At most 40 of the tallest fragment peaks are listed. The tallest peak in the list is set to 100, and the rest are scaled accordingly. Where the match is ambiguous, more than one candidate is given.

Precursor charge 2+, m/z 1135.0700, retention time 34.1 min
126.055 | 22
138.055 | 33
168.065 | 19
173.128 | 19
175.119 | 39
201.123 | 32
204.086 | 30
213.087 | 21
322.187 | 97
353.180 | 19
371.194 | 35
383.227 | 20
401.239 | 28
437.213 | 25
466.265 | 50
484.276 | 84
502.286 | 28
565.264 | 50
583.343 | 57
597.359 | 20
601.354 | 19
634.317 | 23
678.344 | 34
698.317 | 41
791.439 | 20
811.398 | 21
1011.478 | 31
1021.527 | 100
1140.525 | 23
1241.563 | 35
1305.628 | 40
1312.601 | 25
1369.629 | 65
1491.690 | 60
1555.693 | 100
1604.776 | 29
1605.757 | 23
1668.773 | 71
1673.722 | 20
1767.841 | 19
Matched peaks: [(173.128, "a2"), (175.119, "y1"), (201.123, "b2"), (371.194, "b4-H2O"), (401.239, "VSTL internal"), (484.276, "b5-H2O"), (502.286, "b5"), (583.343, "b6-H2O"), (601.354, "b6"), (634.317, "y6-CH4SO"), (698.317, "y6"), (811.398, "y7"), (1011.478, "y9"), (1140.525, "y10"), (1241.563, "y11"), (1305.628, "y13-CH4SO"), (1312.601, "y12"), (1369.629, "y13"), (1491.690, "y15-CH4SO"), (1555.693, "y15"), (1604.776, "y16-CH4SO"), (1668.773, "y16"), (1767.841, "y17")]
Putative peptide: TVSTLVLGEGATEAEISM[Oxidation]TSTR
Assignment confidence: 0.99
Close rivals: none
Elemental formula: C93H161N25O38S
Theoretical neutral mass: 2268.1155 Da
Precursor error: +4.4 ppm
Bonds covered: 12 of 21
Source protein: Protein AMBP (AMBP, P02760)
Order taken from the database: T1-V2, S3-L5, G8-E9, A14-E15, S17-T21

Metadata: Sample source (organism): Homo sapiens. The sample: material: urine; clinical group: healthy; extract: protein fraction (ultrafiltration retentate, digested); fraction: fraction 3-5; method: LC-MS/MS, Q Exactive. The technique used to fragment the peptides was HCD.